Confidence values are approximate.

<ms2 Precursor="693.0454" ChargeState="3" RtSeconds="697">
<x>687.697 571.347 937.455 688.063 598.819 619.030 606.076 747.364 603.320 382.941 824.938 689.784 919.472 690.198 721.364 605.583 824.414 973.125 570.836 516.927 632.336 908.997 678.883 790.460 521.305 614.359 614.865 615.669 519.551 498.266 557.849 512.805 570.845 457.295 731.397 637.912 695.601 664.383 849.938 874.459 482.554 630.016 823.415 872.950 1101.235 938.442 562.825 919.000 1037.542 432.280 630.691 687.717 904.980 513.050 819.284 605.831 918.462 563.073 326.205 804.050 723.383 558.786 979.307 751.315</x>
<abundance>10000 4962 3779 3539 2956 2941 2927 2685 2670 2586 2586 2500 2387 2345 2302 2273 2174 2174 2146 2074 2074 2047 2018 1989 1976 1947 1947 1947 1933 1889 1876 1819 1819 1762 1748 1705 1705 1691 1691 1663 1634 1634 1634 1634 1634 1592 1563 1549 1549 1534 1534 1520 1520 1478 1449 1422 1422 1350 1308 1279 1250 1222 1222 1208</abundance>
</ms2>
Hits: {"KIETRDGKLVSESSDVVSK": "90%"}
Modifications: none
Chemical formula: C87H153N25O33
Monoisotopic mass: 2076.1063 Da
Error: +3.9 ppm
Bond coverage: 7 of 18
Protein match: Keratin, type II cytoskeletal 8 (Krt8, P11679)
Position in protein: 472-490
Taxon: Mus musculus
Precursor neutral mass: 2076.114 Da
Marked peaks: 432.280 [y4], 721.364 [y7], 937.455 [y9], 918.462 [y17++], 521.305 [b9++], 570.836 [b10++], 614.359 [b11++], 678.883 [b12++], 823.415 [b15++], 872.950 [b16++], 605.831 [b11-NH3++], 614.865 [b11++ M+1]

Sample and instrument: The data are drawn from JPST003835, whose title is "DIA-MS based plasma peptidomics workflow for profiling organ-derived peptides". Sample: Mus musculus. The sample: material: liver; extract: endogenous peptide extract. The workflow contained no protease digestion step. The experiment used timsTOF HT as its mass spectrometer.